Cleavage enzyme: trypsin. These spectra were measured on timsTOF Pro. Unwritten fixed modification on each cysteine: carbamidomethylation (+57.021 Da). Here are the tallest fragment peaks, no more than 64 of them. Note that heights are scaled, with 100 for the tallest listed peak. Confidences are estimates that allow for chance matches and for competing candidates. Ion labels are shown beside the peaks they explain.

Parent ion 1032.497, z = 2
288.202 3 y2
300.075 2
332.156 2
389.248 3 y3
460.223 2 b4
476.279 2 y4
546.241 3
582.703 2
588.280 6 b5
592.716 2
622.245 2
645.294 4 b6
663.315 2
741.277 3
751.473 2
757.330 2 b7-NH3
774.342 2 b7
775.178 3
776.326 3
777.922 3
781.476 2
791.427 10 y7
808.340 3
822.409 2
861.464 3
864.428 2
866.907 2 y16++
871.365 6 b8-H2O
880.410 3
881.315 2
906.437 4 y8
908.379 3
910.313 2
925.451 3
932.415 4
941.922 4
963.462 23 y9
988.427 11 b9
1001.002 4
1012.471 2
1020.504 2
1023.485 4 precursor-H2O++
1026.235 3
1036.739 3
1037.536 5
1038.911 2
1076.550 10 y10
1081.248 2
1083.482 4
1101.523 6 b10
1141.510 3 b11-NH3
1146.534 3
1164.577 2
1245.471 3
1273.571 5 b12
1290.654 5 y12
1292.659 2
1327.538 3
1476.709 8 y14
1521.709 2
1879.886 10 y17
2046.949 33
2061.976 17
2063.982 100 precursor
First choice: ALM(ox)QQGEDVLGDSDLSTLR, 99%
Mods: oxidation on M3
Chemical formula: C84H142N24O34S
Intensity explained: 60%
Bonds covered: 13 of 18
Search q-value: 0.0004
Order not fixed by the main ion series: A1-L2, D8-V9, S13-L15, L18-R19